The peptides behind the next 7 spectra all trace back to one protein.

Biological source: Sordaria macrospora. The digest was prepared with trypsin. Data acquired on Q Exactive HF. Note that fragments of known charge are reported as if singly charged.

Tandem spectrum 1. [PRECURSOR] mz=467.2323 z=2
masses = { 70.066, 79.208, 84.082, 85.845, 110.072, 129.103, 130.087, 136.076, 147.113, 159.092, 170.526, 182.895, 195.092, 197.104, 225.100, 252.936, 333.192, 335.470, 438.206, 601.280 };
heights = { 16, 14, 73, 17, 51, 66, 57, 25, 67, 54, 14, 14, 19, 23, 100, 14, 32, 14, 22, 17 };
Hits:
  SHNVYWK (high, 90%)
Ion assignments: 84.082 = immonium K-NH3; 110.072 = immonium H; 129.103 = y1-H2O+; 130.087 = y1-NH3+; 136.076 = immonium Y; 147.113 = y1+; 159.092 = immonium W; 197.104 = a2+; 225.100 = b2+; 333.192 = y2+; 438.206 = b4+; 601.280 = b5+

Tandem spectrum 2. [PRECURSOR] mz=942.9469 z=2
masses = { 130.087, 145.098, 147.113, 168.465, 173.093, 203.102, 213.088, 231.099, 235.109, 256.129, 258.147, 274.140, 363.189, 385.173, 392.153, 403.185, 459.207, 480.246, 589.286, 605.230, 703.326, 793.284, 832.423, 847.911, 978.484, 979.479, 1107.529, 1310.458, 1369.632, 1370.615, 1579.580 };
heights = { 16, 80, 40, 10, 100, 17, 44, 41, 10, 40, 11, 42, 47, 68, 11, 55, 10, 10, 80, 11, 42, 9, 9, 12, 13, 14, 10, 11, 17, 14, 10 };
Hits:
  TATEIDFEFKNPESEK (very high, 99%)
Ion assignments: 130.087 = y1-NH3+; 145.098 = a2+; 147.113 = y1+; 173.093 = b2+; 203.102 = internal-TE-CO; 213.088 = internal-TE-H2O; 231.099 = internal-TE; 256.129 = b3-H2O+; 258.147 = y2-H2O+; 274.140 = b3+; 363.189 = y3+; 385.173 = b4-H2O+; 403.185 = b4+; 459.207 = internal-TEID; 589.286 = y5+; 703.326 = y6+; 847.911 = y14-H2O++; 978.484 = y8+; 979.479 = y8+ isotope; 1107.529 = y9+; 1369.632 = y11+

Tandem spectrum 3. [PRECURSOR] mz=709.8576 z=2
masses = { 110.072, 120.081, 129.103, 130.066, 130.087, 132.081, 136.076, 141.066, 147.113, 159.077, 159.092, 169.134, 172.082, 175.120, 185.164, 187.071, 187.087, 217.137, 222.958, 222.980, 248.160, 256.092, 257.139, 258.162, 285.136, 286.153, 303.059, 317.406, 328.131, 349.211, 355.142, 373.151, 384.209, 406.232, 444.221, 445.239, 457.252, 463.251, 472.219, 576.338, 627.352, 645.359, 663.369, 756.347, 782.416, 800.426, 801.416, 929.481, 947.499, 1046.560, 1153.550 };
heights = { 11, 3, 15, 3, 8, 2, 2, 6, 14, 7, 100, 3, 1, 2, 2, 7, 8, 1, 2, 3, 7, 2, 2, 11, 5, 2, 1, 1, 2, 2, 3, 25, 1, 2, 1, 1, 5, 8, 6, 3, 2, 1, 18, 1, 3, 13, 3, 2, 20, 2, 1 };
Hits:
  GEWVFHSIGGTTK (very high, 99%)
Ion assignments: 110.072 = immonium H; 120.081 = immonium F; 129.103 = y1-H2O+; 130.087 = y1-NH3+; 147.113 = y1+; 159.077 = a2+; 159.092 = immonium W; 187.071 = b2+; 248.160 = y2+; 257.139 = internal-FH-CO; 258.162 = internal-WV-CO; 285.136 = internal-FH; 286.153 = internal-WV; 349.211 = y3+; 355.142 = b3-H2O+; 373.151 = b3+; 406.232 = y4+; 444.221 = a4+; 445.239 = y5-H2O+; 463.251 = y5+; 472.219 = b4+; 576.338 = y6+; 645.359 = y7-H2O+; 663.369 = y7+; 756.347 = b6+; 782.416 = y8-H2O+; 800.426 = y8+; 929.481 = y9-H2O+; 947.499 = y9+; 1046.560 = y10+; 1153.550 = b11-H2O+

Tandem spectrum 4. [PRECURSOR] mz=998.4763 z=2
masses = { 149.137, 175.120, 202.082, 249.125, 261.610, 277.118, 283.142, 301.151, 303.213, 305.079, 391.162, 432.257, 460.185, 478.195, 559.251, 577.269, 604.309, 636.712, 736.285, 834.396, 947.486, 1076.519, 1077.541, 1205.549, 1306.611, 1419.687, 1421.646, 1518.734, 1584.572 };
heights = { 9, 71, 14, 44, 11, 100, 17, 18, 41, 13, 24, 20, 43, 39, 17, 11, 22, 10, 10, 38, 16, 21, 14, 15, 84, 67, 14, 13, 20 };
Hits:
  FENSVITEEITEGDEKR (very high, 99%)
Ion assignments: 175.120 = y1+; 202.082 = internal-NS; 249.125 = a2+; 277.118 = b2+; 283.142 = internal-NSV-H2O; 301.151 = internal-NSV; 303.213 = y2+; 391.162 = b3+; 432.257 = y3+; 460.185 = b4-H2O+; 478.195 = b4+; 559.251 = b5-H2O+; 577.269 = b5+; 604.309 = y5+; 834.396 = y7+; 947.486 = y8+; 1076.519 = y9+; 1205.549 = y10+; 1306.611 = y11+; 1419.687 = y12+; 1518.734 = y13+

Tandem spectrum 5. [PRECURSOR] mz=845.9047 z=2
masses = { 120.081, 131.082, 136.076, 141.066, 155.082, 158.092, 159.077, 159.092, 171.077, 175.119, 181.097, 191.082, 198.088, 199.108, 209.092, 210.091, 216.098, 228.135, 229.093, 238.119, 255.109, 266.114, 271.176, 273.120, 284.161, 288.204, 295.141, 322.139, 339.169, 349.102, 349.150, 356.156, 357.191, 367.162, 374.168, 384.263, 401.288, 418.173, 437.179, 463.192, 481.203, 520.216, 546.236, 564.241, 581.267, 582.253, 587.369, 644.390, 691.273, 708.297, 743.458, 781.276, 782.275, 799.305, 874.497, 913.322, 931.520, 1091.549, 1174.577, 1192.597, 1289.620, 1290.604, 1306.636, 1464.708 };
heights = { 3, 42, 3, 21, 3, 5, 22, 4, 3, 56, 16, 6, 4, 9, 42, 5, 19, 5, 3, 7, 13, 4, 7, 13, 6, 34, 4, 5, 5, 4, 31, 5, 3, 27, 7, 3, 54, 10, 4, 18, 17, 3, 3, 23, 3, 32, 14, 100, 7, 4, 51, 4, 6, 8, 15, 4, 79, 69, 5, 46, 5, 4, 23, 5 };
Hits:
  EPGTNTC(cam)GMVGWLIR (very high, 99%)
Ion assignments: 131.082 = internal-GT-CO; 141.066 = internal-GT-H2O; 155.082 = internal-PG; 158.092 = y1-NH3+; 159.077 = internal-GT; 159.092 = immonium W; 175.119 = y1+; 198.088 = internal-TN-H2O; 199.108 = a2+; 209.092 = b2-H2O+; 216.098 = internal-TN; 255.109 = internal-GTN-H2O; 266.114 = b3-H2O+; 271.176 = y2-NH3+; 273.120 = internal-GTN; 288.204 = y2+; 349.102 = internal-C(cam)GM; 357.191 = internal-GWL; 367.162 = b4-H2O+; 374.168 = internal-GTNT; 384.263 = y3-NH3+; 401.288 = y3+; 481.203 = b5-H2O+; 582.253 = b6-H2O+; 587.369 = y4+; 644.390 = y5+; 743.458 = y6+; 799.305 = b8-H2O+; 874.497 = y7+; 931.520 = y8+; 1091.549 = y9+; 1174.577 = y10-H2O+; 1192.597 = y10+; 1289.620 = y11-NH3+; 1306.636 = y11+; 1464.708 = y13+

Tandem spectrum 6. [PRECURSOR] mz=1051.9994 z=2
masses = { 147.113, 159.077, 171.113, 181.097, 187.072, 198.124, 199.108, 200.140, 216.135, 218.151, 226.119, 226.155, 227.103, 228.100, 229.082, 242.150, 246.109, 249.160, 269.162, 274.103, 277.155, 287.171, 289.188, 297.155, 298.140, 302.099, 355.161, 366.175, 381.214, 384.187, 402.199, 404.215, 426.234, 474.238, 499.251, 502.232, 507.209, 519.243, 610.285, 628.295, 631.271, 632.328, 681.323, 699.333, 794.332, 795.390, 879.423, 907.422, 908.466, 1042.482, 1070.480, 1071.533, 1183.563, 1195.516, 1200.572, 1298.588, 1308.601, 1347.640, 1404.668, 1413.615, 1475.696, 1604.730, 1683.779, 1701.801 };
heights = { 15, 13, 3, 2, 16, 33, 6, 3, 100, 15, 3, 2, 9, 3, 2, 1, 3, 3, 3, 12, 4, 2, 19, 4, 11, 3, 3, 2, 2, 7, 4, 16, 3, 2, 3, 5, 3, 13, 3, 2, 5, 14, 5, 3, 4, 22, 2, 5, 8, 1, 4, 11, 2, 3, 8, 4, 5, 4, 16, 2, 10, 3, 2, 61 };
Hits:
  DASKPEAGFEYLYLDDAAK (very high, 99%)
Ion assignments: 147.113 = y1+; 159.077 = a2+; 187.072 = b2+; 198.124 = internal-SK-H2O; 199.108 = internal-PE-CO; 200.140 = y2-H2O+; 216.135 = internal-SK; 218.151 = y2+; 226.155 = internal-KP; 227.103 = internal-PE; 246.109 = a3+; 249.160 = internal-YL-CO; 269.162 = internal-ASK-H2O; 274.103 = b3+; 277.155 = internal-YL; 287.171 = internal-ASK; 289.188 = y3+; 298.140 = internal-PEA; 302.099 = internal-DDA; 355.161 = internal-PEAG; 384.187 = b4-H2O+; 402.199 = b4+; 404.215 = y4+; 426.234 = internal-KPEA; 499.251 = b5+; 502.232 = internal-PEAGF; 507.209 = internal-YLDD; 519.243 = y5+; 610.285 = b6-H2O+; 628.295 = b6+; 631.271 = internal-PEAGFE; 632.328 = y6+; 681.323 = b7-H2O+; 699.333 = b7+; 795.390 = y7+; 908.466 = y8+; 1071.533 = y9+; 1183.563 = y10-NH3+; 1195.516 = b11+; 1200.572 = y10+; 1308.601 = b12+; 1347.640 = y11+; 1404.668 = y12+; 1475.696 = y13+; 1604.730 = y14+; 1683.779 = y15-H2O+; 1701.801 = y15+

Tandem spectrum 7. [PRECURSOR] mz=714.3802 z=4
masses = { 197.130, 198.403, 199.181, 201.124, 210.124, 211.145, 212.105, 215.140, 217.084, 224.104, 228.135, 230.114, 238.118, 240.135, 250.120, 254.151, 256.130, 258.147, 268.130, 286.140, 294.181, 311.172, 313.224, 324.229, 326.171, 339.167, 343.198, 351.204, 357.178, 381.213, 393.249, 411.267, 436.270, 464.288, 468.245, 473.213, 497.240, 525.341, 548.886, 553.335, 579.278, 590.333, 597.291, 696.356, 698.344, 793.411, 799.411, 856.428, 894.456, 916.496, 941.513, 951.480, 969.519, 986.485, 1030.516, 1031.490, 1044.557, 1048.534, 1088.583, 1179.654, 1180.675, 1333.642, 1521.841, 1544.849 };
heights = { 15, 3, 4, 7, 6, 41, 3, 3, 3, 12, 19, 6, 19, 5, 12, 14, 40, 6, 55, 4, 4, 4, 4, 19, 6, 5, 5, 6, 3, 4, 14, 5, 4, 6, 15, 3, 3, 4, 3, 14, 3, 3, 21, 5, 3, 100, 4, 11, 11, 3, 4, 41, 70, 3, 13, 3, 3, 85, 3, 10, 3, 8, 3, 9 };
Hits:
  KLGHSEFGLPILSAAPSTPGTPVESSFK (very high, 99%)
Ion assignments: 197.130 = internal-PV; 201.124 = internal-LS; 210.124 = b4-NH3++; 211.145 = internal-LP; 212.105 = internal-SAA-H2O; 217.084 = internal-SE; 230.114 = internal-SAA; 238.118 = internal-APS-H2O; 240.135 = internal-AAP; 256.130 = internal-APS; 268.130 = internal-PST-H2O; 286.140 = internal-PST; 294.181 = y2+; 324.229 = internal-LPI; 326.171 = internal-PVE; 343.198 = internal-LSAA; 357.178 = internal-APST; 381.213 = y3+; 436.270 = b4+; 468.245 = y4+; 553.335 = internal-PILSAA; 579.278 = y5-H2O+; 590.333 = b11++; 597.291 = y5+; 696.356 = y6+; 793.411 = y7+; 799.411 = b7+; 856.428 = b8+; 894.456 = y8+; 951.480 = y9+; 969.519 = b9+; 1030.516 = y10-H2O+; 1048.534 = y10+; 1179.654 = b11+; 1521.841 = b15+

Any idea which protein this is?
Biotin carboxylase (SMACR_09567, A0A8S8ZG96).